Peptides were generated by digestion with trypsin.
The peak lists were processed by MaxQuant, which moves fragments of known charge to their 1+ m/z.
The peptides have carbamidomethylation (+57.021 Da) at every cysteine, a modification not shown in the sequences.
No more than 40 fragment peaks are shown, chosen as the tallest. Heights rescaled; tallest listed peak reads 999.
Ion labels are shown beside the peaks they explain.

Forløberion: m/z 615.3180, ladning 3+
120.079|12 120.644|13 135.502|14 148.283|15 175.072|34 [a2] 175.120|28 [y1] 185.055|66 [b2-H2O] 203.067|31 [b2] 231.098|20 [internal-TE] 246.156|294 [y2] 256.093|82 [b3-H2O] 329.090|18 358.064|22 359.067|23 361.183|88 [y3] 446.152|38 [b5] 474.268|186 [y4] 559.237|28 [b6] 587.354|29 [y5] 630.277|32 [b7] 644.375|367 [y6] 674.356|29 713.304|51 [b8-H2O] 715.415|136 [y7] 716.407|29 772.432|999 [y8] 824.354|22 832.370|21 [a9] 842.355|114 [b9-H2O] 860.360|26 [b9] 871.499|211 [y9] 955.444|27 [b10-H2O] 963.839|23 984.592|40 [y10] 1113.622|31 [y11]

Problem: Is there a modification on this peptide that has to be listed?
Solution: Nope.

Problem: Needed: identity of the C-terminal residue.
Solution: Arginine, i.e. R.

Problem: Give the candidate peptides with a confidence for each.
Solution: DSADGIATELVGAGLLDAR [99%]

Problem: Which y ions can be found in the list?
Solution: y1, y2, y3, y4, y5, y6, y7, y8, y9, y10 and y11.

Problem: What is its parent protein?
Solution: non-specific serine/threonine protein kinase (LOC118272058, A0A2H1VPW2, Spodoptera frugiperda), residues 414 to 432 (shared; other genes: 1).

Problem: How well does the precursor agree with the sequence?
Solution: The calculated value is m/z 615.3181, and the resulting error is -0.1 ppm.

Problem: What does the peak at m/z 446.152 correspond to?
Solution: mz=446.152; ion=b5; description=the first 5 residues (DSADG), charge 1+